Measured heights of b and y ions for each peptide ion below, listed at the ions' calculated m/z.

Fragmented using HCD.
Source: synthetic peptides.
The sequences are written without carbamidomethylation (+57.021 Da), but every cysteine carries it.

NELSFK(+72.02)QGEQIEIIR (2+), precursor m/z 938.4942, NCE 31
* 175.119(69.5) = y1
* 244.093(100.0) = b2
* 288.203(30.1) = y2
* 357.177(42.7) = b3
* 401.287(24.5) = y3
* 444.209(25.7) = b4
* 460.230(6.3) = b7^2
* 479.272(0.8) = y8^2
* 530.330(15.5) = y4
* 591.277(11.5) = b5
* 617.291(4.1) = b10^2
* 643.414(11.6) = y5
* 716.893(4.8) = y11^2
* 738.354(1.2) = b12^2
* 760.409(9.1) = y12^2
* 771.472(14.9) = y6
* 791.393(4.2) = b6
* 900.515(10.7) = y7
* 919.452(5.4) = b7
* 957.536(59.6) = y8
* 976.473(4.1) = b8
* 1085.595(38.8) = y9
* 1285.711(28.8) = y10
* 1346.659(4.6) = b11
* 1432.779(10.4) = y11
* 1519.812(16.5) = y12
* 1588.785(1.6) = b13
* 1632.896(0.9) = y13

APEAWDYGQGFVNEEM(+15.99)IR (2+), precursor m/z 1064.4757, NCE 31
* 169.097(43.8) = b2
* 175.119(23.5) = y1
* 288.203(8.0) = y2
* 298.140(100.0) = b3
* 369.177(64.9) = b4
* 435.238(9.0) = y3
* 555.256(36.8) = b5
* 564.281(15.4) = y4
* 619.795(1.5) = y10^2
* 648.306(1.5) = y11^2
* 670.283(50.9) = b6
* 693.324(15.7) = y5
* 729.838(2.7) = y12^2
* 787.351(0.1) = y13^2
* 807.367(42.3) = y6
* 833.346(19.2) = b7
* 880.391(5.1) = y14^2
* 890.368(7.4) = b8
* 906.435(29.6) = y7
* 915.909(0.8) = y15^2
* 1018.427(16.6) = b9
* 1028.957(16.8) = y17^2
* 1053.503(7.9) = y8
* 1075.448(4.5) = b10
* 1110.525(64.7) = y9
* 1222.516(4.4) = b11
* 1238.583(13.0) = y10
* 1295.605(52.4) = y11
* 1321.585(6.6) = b12
* 1435.628(2.5) = b13
* 1458.668(26.1) = y12
* 1564.670(2.0) = b14
* 1573.695(37.7) = y13
* 1693.713(0.3) = b15
* 1759.774(10.1) = y14
* 1830.812(4.8) = y15
* 1840.748(0.3) = b16
* 1953.832(0.5) = b17
* 1959.854(3.2) = y16

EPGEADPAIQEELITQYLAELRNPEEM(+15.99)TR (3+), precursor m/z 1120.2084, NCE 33
* 175.119(26.6) = y1
* 227.103(9.7) = b2
* 284.124(34.2) = b3
* 883.431(11.3) = y14^2
* 933.954(24.2) = y15^2
* 990.496(16.6) = y16^2
* 1047.038(16.5) = y17^2
* 1111.560(22.5) = y18^2
* 1176.081(42.6) = y19^2
* 1240.110(67.3) = y20^2
* 1296.652(24.7) = y21^2
* 1332.171(14.7) = y22^2
* 1361.648(13.3) = y11
* 1380.697(100.0) = y23^2
* 1438.211(20.9) = y24^2
* 1473.729(24.2) = y25^2

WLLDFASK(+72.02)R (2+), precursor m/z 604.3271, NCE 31
* 175.119(19.8) = y1
* 300.171(60.5) = b2
* 375.235(8.3) = y2
* 462.267(7.8) = y3
* 511.287(5.3) = y8^2
* 528.282(9.2) = b4
* 533.304(28.0) = y4
* 680.373(26.4) = y5
* 795.400(47.8) = y6
* 908.484(100.0) = y7
* 1021.568(9.1) = y8

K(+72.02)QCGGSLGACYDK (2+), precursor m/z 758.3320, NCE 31
* 147.113(39.5) = y1
* 262.140(10.0) = y2
* 329.182(100.0) = b2
* 425.203(44.8) = y3
* 546.234(60.3) = b4
* 585.234(11.0) = y4
* 594.245(2.4) = y11^2
* 603.255(10.9) = b5
* 685.279(11.7) = b12^2
* 713.292(2.0) = y6
* 970.430(17.7) = y9
* 1027.451(26.8) = y10
* 1091.461(2.0) = b10

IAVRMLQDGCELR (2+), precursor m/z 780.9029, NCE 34
* 175.119(18.8) = y1
* 185.128(100.0) = b2
* 284.197(10.3) = b3
* 288.203(1.4) = y2
* 634.298(23.3) = y5
* 688.842(1.6) = y11^2
* 749.325(17.9) = y6
* 877.383(25.7) = y7
* 1121.508(1.9) = y9
* 1376.677(18.0) = y11

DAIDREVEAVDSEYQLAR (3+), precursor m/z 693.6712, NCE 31
* 175.119(100.0) = y1
* 187.071(55.5) = b2
* 246.156(27.7) = y2
* 300.155(40.4) = b3
* 359.240(24.1) = y3
* 390.206(8.0) = y6^2
* 415.182(37.1) = b4
* 464.722(4.1) = b8^2
* 487.299(19.7) = y4
* 500.241(48.6) = b9^2
* 540.770(6.4) = y9^2
* 650.362(41.4) = y5
* 700.326(11.0) = b6
* 779.405(7.2) = y6
* 866.437(68.9) = y7
* 917.429(8.4) = b16^2
* 928.437(37.5) = b8
* 981.464(86.9) = y8
* 999.474(70.5) = b9
* 1080.532(14.3) = y9
* 1098.543(4.3) = b10

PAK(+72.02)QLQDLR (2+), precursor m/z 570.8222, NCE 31
* 169.097(39.6) = b2
* 175.119(97.7) = y1
* 288.203(100.0) = y2
* 305.682(1.3) = b5^2
* 369.213(18.9) = b3
* 403.230(9.6) = y3
* 486.777(2.8) = y7^2
* 497.272(21.4) = b4
* 531.289(10.4) = y4
* 610.356(0.5) = b5
* 644.373(14.4) = y5
* 738.414(0.7) = b6
* 772.431(20.0) = y6
* 853.441(8.9) = b7
* 972.547(19.7) = y7
* 1043.584(17.9) = y8

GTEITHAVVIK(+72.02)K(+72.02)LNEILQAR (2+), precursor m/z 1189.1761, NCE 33
* 159.076(6.6) = b2
* 175.119(35.5) = y1
* 246.156(10.7) = y2
* 288.119(16.4) = b3
* 374.215(18.1) = y3
* 487.299(20.6) = y4
* 502.251(13.2) = b5
* 600.383(10.8) = y5
* 639.310(31.6) = b6
* 710.347(87.8) = b7
* 729.425(10.0) = y6
* 809.415(58.3) = b8
* 843.468(26.5) = y7
* 908.484(31.4) = b9
* 956.552(39.7) = y8
* 1021.568(20.2) = b10
* 1156.668(40.7) = y9
* 1221.684(14.6) = b11
* 1356.785(91.6) = y10
* 1469.869(78.6) = y11
* 1568.937(100.0) = y12
* 1668.005(79.4) = y13
* 1739.043(58.2) = y14
* 1876.101(13.6) = y15

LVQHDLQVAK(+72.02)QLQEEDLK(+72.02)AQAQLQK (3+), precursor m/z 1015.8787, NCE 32
* 147.113(68.0) = y1
* 213.160(10.9) = b2
* 275.171(35.0) = y2
* 294.179(7.9) = y5^2
* 297.156(16.0) = b5^2
* 341.218(16.0) = b3
* 388.255(53.1) = y3
* 417.727(10.8) = b7^2
* 467.261(6.5) = b8^2
* 493.785(6.9) = y8^2
* 502.780(3.6) = b9^2
* 516.314(23.8) = y4
* 587.351(69.2) = y5
* 602.838(23.1) = b10^2
* 666.867(26.5) = b11^2
* 672.362(3.7) = y11^2
* 706.388(3.1) = b6
* 715.410(49.6) = y6
* 723.409(15.5) = b12^2
* 786.447(100.0) = y7
* 787.438(51.9) = b13^2
* 834.447(13.2) = b7
* 851.960(16.5) = b14^2
* 916.481(6.8) = b15^2
* 921.484(8.5) = y15^2
* 933.515(62.0) = b8
* 973.995(2.5) = b16^2
* 986.563(19.5) = y8
* 1004.552(54.7) = b9
* 1099.647(6.2) = y9
* 1204.668(17.4) = b10
* 1214.674(20.1) = y10
* 1284.679(3.6) = y21^2
* 1445.811(6.5) = b12
* 1472.759(21.2) = y12
* 1573.870(6.3) = b13
* 1600.818(3.4) = y13
* 1702.912(5.3) = b14
* 1713.902(1.4) = y14

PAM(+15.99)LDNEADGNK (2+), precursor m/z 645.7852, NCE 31
* 147.113(56.6) = y1
* 169.097(100.0) = b2
* 261.156(6.7) = y2
* 316.133(94.0) = b3
* 318.177(69.0) = y3
* 374.167(4.2) = y7^2
* 433.204(17.9) = y4
* 488.223(4.2) = y9^2
* 504.241(20.8) = y5
* 544.244(29.2) = b5
* 561.740(9.9) = y10^2
* 658.286(6.5) = b6
* 747.327(24.6) = y7
* 787.329(7.2) = b7
* 862.354(51.9) = y8
* 973.393(5.9) = b9
* 975.438(35.7) = y9
* 1030.415(2.5) = b10
* 1122.473(30.7) = y10
* 1193.510(13.2) = y11

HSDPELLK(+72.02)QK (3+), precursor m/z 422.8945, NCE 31
* 138.089(0.8) = y2^2
* 147.113(100.0) = y1
* 219.093(0.5) = b4^2
* 225.098(5.0) = b2
* 275.171(2.7) = y2
* 283.614(0.6) = b5^2
* 294.689(2.4) = y4^2
* 340.125(5.1) = b3
* 437.178(4.0) = b4
* 475.287(13.8) = y3
* 565.309(0.9) = y9^2
* 566.221(15.7) = b5
* 588.372(10.9) = y4
* 679.305(3.3) = b6
* 701.456(2.2) = y5
* 792.389(1.5) = b7

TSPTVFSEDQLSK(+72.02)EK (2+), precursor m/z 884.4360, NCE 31
* 147.113(30.0) = y1
* 189.087(16.0) = b2
* 276.155(13.4) = y2
* 387.187(10.4) = b4
* 476.271(26.1) = y3
* 486.256(5.9) = b5
* 563.304(43.1) = y4
* 568.278(2.6) = y9^2
* 633.324(0.8) = b6
* 641.812(2.3) = y10^2
* 676.388(10.4) = y5
* 691.346(2.1) = y11^2
* 720.356(1.4) = b7
* 790.396(27.3) = y13^2
* 804.446(18.2) = y6
* 919.473(15.2) = y7
* 1048.516(19.7) = y8
* 1092.484(3.8) = b10
* 1135.548(85.5) = y9
* 1282.616(100.0) = y10
* 1381.685(31.1) = y11
* 1482.732(9.5) = y12
* 1492.717(2.2) = b13
* 1579.785(6.0) = y13

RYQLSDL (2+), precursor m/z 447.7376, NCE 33
* 132.102(44.5) = y1
* 247.129(32.3) = y2
* 320.172(18.9) = b2
* 324.677(2.6) = b5^2
* 334.161(1.9) = y3
* 448.230(82.2) = b3
* 561.314(32.6) = b4
* 648.346(29.2) = b5
* 763.373(100.0) = b6